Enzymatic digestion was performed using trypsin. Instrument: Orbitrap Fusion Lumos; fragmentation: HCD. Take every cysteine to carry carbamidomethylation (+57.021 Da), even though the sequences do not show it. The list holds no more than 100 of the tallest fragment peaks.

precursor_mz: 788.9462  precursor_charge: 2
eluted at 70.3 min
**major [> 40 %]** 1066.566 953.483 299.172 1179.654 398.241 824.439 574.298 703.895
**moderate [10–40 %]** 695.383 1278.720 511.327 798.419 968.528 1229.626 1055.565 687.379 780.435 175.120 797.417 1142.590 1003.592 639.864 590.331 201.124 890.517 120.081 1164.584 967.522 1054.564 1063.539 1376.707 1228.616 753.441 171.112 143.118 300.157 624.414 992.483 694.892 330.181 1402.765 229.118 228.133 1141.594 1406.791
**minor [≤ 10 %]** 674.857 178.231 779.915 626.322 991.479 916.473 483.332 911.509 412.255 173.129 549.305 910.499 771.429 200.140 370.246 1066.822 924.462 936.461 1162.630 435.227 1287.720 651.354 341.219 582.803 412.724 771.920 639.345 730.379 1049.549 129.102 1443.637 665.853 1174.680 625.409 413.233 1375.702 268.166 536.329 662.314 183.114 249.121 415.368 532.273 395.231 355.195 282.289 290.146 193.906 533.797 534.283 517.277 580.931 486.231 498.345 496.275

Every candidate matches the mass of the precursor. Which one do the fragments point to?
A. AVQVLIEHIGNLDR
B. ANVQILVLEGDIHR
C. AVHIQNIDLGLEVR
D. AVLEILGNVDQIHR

Final answer: A, AVQVLIEHIGNLDR. b and y ion matches: 25 for A, 2 for B, 7 for C and 6 for D.

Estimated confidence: 0.99
Matched peaks: y_1 175.120; y_2 290.146; y_4 517.277; y_5 574.298; y_6 687.379; y_7 824.439; y_7++ 412.724; y_8 953.483; y_9 1066.566; y_10 1179.654; y_10++ 590.331; y_11 1278.720; y_11++ 639.864; y_12 1406.791; y_12++ 703.895; b_2 171.112; b_3 299.172; b_4 398.241; b_5 511.327; b_6 624.414; b_7 753.441; b_8 890.517; b_9 1003.592; b_11 1174.680; b_13 1402.765; y_8-NH3 936.461; y_9-NH3 1049.549; y_10-NH3 1162.630; y_12-H2O++ 694.892; y_12-NH3++ 695.383; a_2 143.118; a_4 370.246; a_5 483.332; p-NH3++ 780.435; int(VQ-CO) 200.140; int(LD-CO) 201.124; int(VQ) 228.133; int(LD) 229.118; int(QVL) 341.219